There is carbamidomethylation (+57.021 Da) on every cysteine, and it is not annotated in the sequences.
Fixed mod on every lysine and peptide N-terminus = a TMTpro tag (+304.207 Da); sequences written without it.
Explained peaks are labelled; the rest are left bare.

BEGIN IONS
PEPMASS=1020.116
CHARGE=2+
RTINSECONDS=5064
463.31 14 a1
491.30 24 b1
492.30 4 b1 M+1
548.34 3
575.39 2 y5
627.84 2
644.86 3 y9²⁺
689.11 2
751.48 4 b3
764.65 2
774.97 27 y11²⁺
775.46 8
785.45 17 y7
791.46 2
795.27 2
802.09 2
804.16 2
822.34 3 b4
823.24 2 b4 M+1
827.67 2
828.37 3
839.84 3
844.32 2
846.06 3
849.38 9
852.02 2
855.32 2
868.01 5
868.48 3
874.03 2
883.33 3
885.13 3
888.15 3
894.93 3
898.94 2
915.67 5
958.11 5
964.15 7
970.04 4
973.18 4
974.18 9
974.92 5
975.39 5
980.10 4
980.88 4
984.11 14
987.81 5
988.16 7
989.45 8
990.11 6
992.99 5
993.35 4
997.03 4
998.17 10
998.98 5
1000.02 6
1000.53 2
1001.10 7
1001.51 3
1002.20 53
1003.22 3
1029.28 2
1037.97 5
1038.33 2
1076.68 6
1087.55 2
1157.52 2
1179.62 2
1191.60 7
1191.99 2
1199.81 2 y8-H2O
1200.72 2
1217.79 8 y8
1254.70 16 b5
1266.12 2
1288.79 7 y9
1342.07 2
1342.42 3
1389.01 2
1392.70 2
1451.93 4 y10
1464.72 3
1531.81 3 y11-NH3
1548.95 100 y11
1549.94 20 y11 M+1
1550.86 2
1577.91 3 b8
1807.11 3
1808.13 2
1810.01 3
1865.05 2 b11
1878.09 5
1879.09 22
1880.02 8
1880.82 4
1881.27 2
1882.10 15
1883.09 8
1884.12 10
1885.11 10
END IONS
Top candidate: WPYAKPLLTSVR
Reliability: very high
Mods: only the fixed ones
Formula: C85[13C]14H157N19[15N]4O22
Intensity explained: 39%
Protein match: Neopullulanase / Maltodextrin glucosidase (KY5_2221c, A0A291Q692)
Location: 772-783
Taxon: Streptomyces formicae
Stretches of unproven order: P6-L7, T9-V11

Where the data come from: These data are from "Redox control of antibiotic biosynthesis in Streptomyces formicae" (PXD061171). The sample was prepared from Streptomyces formicae. Sample details: material: whole-cell biomass; medium: SFM agar; time: 5 days growth. Protease for the digest: trypsin. Spectra were acquired by CID fragmentation; the instrument was Orbitrap Eclipse. Fragments were measured at unit resolution, so match them within 0.5 m/z.